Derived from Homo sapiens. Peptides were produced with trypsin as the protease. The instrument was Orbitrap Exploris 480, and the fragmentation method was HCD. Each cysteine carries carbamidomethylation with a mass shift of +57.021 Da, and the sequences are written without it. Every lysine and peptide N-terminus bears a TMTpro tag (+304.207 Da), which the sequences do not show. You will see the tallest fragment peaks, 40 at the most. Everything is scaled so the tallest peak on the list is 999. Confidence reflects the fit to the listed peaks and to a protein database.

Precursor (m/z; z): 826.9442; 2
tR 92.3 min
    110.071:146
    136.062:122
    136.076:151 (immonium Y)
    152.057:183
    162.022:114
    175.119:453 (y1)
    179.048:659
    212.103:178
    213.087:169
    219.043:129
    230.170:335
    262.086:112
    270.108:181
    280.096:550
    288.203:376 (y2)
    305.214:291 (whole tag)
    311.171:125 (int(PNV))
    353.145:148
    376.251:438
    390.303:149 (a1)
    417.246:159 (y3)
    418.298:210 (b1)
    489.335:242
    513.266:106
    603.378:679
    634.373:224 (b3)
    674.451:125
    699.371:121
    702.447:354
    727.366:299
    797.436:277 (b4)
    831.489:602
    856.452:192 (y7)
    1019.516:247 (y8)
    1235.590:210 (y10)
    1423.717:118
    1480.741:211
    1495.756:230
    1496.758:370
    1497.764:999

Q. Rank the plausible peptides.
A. LSEYPNVEELR, probability 0.99